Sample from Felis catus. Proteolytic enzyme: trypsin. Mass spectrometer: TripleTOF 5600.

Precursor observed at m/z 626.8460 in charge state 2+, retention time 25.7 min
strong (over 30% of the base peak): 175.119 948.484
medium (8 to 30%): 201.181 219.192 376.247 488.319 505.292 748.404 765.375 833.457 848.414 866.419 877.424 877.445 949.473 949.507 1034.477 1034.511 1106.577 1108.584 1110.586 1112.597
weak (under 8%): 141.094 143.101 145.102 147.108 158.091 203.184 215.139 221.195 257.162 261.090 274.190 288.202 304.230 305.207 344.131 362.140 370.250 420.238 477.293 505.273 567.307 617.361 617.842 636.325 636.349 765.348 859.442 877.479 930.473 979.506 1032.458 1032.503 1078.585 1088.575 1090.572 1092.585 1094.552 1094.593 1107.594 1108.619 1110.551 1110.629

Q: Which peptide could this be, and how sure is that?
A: [+304.2054]-AEMETLVR, very high, 99%

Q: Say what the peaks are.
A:
| m/z | ion |
|---|---|
| 158.091 | y1-NH3 |
| 175.119 | y1 |
| 257.162 | y2-NH3 |
| 274.190 | y2 |
| 362.140 | int. MET |
| 376.247 | b1 |
| 477.293 | a2 |
| 488.319 | y4 |
| 505.292 | b2 |
| 617.361 | y5 |
| 617.842 | parent-H2O(2+) |
| 748.404 | y6 |
| 765.375 | b4 |
| 848.414 | b5-H2O |
| 859.442 | y7-H2O |
| 866.419 | b5 |
| 877.445 | y7 |
| 979.506 | b6 |

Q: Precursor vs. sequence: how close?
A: Calculation gives m/z 626.8473, hence an error of -2.0 ppm.

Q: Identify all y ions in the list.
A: y1, y2, y4, y5, y6 and y7.

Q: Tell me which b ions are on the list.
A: b1, b2, b4, b5 and b6.